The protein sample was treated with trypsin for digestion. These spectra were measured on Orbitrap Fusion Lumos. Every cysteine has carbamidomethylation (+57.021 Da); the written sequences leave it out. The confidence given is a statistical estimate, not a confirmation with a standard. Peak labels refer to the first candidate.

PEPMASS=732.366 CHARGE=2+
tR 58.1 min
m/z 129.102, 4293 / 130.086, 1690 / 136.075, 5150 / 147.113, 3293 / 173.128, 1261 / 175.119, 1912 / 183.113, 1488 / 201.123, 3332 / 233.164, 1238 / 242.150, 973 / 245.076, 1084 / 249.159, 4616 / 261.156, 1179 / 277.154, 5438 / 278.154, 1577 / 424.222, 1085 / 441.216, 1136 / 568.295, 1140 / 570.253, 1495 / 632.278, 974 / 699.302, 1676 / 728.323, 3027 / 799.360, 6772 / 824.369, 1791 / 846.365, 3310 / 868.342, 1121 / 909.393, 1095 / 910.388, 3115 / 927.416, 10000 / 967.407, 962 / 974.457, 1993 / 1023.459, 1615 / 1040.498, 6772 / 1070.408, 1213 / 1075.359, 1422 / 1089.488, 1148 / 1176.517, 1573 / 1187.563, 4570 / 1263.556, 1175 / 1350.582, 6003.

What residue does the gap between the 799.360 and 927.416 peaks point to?
The two peaks differ by 128.056; this matches glutamine (Q), residue mass 128.059.

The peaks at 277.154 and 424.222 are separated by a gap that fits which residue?
With a residue mass of 147.068, phenylalanine (F) matches the gap of 147.068.

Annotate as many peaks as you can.
175.119 -> y1+ +R | 568.295 -> y5+ | 728.323 -> y6+ +C | 799.360 -> y7+ +A | 927.416 -> y8+ +Q | 1040.498 -> y9+ +I | 1187.563 -> y10+ +F | 277.154 -> b2+ +LY | 424.222 -> b3+ +F | 910.388 -> y8-NH3+ | 249.159 -> a2+ | 233.164 -> int. FI-CO | 242.150 -> int. IQ | 261.156 -> int. FI | 136.075 -> Y immonium

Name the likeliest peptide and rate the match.
LYFIQACQGHAR (99%)